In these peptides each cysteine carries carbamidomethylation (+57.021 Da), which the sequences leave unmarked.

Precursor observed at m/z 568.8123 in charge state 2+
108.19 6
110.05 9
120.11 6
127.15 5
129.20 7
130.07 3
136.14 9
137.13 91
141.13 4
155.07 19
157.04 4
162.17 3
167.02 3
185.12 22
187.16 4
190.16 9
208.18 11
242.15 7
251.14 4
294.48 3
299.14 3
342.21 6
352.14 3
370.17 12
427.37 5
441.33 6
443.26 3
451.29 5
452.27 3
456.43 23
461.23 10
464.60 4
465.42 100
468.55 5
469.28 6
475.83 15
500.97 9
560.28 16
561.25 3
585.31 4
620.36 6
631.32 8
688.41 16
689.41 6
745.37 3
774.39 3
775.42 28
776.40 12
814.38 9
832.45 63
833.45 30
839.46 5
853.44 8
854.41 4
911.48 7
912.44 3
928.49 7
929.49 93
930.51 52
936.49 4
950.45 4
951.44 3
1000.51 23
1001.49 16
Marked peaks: y1 (185.12); y3 (461.23); y5 (631.32); y6 (688.41); y7 (775.42); y8 (832.45); y9 (929.49); y9 2+ (465.42); y10 (1000.51); y10 2+ (500.97); b2 (208.18); y3-H2O (443.26); y8-H2O (814.38); y9-H2O (911.48); y9-H2O 2+ (456.43); b2-H2O (190.16); immonium F (120.11); y6 M+1 (689.41); y7 M+1 (776.40); y8 M+1 (833.45); y9 M+1 (930.51); y10 M+1 (1001.49)
Peptide: K[+8.0142]APGSGAVFER[+10.0083], 99%
Molecular formula: C37[13C]12H79N9[15N]6O15; Precursor mass error: -0.4 ppm; Share of listed intensity explained: 63%; Cleavages seen: 8 of 10; Protein match: Centrosomal protein of 85 kDa (CEP85, Q6P2H3); Position in protein: 227-237

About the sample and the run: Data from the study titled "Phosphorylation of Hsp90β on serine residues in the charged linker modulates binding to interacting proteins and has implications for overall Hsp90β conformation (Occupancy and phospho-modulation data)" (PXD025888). This one is from Homo sapiens. The instrument used was Orbitrap Fusion. Fragment tolerance: 0.5 m/z.